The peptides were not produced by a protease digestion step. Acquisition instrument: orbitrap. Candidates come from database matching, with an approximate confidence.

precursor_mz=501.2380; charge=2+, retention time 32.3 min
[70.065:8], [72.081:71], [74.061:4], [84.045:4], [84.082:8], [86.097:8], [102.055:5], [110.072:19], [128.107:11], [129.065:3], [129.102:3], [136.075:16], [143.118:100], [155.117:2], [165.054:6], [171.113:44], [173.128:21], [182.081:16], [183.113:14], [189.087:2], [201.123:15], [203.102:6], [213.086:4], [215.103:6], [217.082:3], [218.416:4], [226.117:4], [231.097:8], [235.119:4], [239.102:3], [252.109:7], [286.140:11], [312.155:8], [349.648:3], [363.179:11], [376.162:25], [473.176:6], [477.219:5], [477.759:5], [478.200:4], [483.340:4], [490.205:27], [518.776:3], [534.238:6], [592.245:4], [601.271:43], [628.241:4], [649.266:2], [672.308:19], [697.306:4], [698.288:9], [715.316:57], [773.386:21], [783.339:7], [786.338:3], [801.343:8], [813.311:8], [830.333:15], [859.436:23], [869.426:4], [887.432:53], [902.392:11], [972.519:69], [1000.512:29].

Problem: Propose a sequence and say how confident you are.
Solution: VTEAPQHGY - firm, 99%

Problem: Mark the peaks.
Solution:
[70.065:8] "Imm-P", [72.081:71] "Imm-V", [74.061:4] "Imm-T", [84.045:4] "Imm-E-H2O", [84.082:8] "?", [86.097:8] "?", [102.055:5] "Imm-E", [110.072:19] "Imm-H", [128.107:11] "?", [129.065:3] "?", [129.102:3] "?", [136.075:16] "Imm-Y", [143.118:100] "?", [155.117:2] "?", [165.054:6] "?", [171.113:44] "?", [173.128:21] "a2", [182.081:16] "y1", [183.113:14] "b2-H2O", [189.087:2] "?", [201.123:15] "b2", [203.102:6] "?", [213.086:4] "?", [215.103:6] "?", [217.082:3] "?", [218.416:4] "?", [226.117:4] "?", [231.097:8] "?", [235.119:4] "?", [239.102:3] "y2", [252.109:7] "?", [286.140:11] "?", [312.155:8] "b3-H2O", [349.648:3] "?", [363.179:11] "internal PQH", [376.162:25] "y3", [473.176:6] "?", [477.219:5] "?", [477.759:5] "?", [478.200:4] "?", [483.340:4] "?", [490.205:27] "?", [518.776:3] "?", [534.238:6] "?", [592.245:4] "?", [601.271:43] "y5", [628.241:4] "?", [649.266:2] "?", [672.308:19] "y6", [697.306:4] "?", [698.288:9] "?", [715.316:57] "?", [773.386:21] "?", [783.339:7] "y7-H2O", [786.338:3] "?", [801.343:8] "y7", [813.311:8] "?", [830.333:15] "?", [859.436:23] "?", [869.426:4] "?", [887.432:53] "?", [902.392:11] "y8", [972.519:69] "?", [1000.512:29] "?".

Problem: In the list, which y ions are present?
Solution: y1, y2, y3, y5, y6, y7 and y8.

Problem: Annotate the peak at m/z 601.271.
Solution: m/z: 601.271 | Ion: y5 | Description: the last 5 residues (PQHGY), charge 1+